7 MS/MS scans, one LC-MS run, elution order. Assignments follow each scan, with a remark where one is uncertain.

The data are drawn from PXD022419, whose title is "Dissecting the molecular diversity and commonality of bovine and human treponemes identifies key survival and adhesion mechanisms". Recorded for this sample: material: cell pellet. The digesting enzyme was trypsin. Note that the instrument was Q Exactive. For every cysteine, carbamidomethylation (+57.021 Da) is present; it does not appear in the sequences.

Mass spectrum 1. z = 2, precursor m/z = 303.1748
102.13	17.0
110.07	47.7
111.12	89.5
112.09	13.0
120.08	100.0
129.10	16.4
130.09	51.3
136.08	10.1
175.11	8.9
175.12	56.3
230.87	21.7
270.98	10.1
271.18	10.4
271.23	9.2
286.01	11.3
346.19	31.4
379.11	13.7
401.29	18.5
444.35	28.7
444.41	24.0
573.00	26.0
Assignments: no ion series assigned
Proposed peptide: not identified

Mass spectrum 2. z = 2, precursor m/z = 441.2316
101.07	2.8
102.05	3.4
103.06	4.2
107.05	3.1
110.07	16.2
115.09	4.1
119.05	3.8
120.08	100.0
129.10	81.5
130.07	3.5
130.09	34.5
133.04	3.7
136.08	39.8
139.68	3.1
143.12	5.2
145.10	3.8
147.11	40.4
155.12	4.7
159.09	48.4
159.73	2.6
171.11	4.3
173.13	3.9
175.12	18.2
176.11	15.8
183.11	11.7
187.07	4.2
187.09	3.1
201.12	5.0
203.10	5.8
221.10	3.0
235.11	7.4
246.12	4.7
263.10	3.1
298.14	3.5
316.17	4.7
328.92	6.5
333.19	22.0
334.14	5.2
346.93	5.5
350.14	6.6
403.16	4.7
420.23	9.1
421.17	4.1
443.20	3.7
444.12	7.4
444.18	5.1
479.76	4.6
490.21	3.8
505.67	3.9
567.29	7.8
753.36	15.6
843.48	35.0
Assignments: 147.11 -> y1 +K, 333.19 -> y2 +W, 420.23 -> y3 +S, 567.29 -> y4 +F, 753.36 -> y6 +AD, 129.10 -> y1-18, 130.09 -> y1-17, 316.17 -> y2-17, 183.11 -> b2-17, 298.14 -> b3-17, 187.07 -> internal AD, 235.11 -> internal FS, 263.10 -> internal DF, 334.14 -> internal ADF, 350.14 -> internal DFS, 421.17 -> internal ADFS, 120.08 -> imm. F, 159.09 -> imm. W
Proposed peptide: KADFSWK (prob. 90%)

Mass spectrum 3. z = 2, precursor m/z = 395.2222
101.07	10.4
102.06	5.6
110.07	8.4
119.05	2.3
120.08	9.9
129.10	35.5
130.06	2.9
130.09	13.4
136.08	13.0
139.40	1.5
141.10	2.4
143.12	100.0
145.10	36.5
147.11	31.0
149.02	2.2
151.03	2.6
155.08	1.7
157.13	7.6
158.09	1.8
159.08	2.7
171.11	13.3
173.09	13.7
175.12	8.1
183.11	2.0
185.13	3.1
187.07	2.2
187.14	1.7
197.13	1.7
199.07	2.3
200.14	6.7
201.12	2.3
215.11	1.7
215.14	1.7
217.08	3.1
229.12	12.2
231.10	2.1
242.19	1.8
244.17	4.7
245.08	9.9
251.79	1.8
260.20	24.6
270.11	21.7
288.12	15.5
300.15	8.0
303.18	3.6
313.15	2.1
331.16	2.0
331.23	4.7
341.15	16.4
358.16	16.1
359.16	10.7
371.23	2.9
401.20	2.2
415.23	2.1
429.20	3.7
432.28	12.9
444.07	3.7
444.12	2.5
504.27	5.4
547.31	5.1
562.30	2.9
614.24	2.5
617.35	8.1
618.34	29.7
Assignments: 147.11 -> y1 +K, 260.20 -> y2 +I, 504.27 -> y4 +DE, 617.35 -> y5 +I, 173.09 -> b2 +TA, 401.20 -> b4 +ID, 129.10 -> y1-18, 130.09 -> y1-17, 242.19 -> y2-18, 371.23 -> y3-18, 155.08 -> b2-18, 145.10 -> a2, 300.15 -> internal AID, 358.16 -> internal IDE, 429.20 -> internal AIDE, 102.06 -> imm. E
Proposed peptide: TAIDEIK (prob. 40%) or TALDEIK (prob. 40%)
These differ only by I and L, which have the same mass.
Probably mixed in: GLADTALK (2+, m/z 394.73): 171.11 -> b2, 331.23 -> y3, 432.28 -> y4, 547.31 -> y5, 618.34 -> y6

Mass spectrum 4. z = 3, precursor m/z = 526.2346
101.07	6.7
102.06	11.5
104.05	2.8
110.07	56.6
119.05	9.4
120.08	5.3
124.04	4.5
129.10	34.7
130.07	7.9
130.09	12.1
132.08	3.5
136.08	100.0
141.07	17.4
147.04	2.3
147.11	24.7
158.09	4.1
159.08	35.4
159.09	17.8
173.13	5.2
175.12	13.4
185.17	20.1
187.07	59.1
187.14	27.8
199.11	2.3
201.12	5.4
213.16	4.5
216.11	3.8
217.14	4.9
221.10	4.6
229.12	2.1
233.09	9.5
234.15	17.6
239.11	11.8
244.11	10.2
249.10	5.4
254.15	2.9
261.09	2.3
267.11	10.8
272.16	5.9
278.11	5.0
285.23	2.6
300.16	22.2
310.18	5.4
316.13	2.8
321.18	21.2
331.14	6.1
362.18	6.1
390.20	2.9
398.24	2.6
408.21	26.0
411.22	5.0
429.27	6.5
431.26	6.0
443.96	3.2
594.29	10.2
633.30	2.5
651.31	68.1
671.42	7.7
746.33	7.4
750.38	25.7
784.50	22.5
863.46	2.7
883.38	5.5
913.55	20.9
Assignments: 175.12 -> y1 +R, 746.33 -> y5, 883.38 -> y6 +H, 158.09 -> y1-17, 233.09 -> b2-18, 110.07 -> imm. H, 120.08 -> imm. F, 136.08 -> imm. Y
Proposed peptide: YSLTNDHYCTFR (prob. 50%)
Probably mixed in: GELVGWSSSK (2+, m/z 525.27): 147.11 -> y1, 187.07 -> b2, 234.15 -> y2, 300.16 -> b3, 321.18 -> y3, 408.21 -> y4, 594.29 -> y5, 651.31 -> y6, 750.38 -> y7, 863.46 -> y8

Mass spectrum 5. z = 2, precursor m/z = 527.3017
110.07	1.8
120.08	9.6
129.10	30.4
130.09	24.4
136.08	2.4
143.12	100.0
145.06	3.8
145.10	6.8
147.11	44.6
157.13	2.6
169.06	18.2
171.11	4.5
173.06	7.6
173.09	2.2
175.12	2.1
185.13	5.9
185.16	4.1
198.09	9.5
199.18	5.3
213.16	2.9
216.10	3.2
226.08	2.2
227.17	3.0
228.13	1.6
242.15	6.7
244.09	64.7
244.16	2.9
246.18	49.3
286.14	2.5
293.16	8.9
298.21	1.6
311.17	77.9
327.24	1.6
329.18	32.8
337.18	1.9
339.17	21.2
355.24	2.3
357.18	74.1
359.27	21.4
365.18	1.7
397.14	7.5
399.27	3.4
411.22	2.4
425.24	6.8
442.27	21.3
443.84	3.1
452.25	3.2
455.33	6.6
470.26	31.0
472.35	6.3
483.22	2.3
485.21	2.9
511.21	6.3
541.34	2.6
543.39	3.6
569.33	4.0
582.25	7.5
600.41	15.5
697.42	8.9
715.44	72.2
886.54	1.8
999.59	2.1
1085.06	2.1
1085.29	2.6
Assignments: no ion series assigned
Proposed peptide: none found

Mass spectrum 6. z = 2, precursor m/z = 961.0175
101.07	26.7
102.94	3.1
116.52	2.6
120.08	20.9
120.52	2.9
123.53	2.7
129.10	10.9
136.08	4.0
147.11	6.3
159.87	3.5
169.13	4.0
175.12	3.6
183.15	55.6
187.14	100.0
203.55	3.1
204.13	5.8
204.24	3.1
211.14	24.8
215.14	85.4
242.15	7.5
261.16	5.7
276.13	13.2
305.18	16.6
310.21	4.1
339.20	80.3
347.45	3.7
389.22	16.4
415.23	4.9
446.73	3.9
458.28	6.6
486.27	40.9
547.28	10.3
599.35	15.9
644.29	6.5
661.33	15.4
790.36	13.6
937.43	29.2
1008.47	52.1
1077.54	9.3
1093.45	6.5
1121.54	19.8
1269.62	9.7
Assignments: no ion series assigned
Proposed peptide: unidentified

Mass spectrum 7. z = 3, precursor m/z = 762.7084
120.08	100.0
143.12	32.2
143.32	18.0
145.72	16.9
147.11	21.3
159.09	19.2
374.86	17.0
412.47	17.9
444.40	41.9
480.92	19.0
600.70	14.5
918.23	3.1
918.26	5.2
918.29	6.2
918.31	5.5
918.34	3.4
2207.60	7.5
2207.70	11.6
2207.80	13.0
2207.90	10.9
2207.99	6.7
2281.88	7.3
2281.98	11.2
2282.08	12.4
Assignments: no ion series assigned
Proposed peptide: no peptide assigned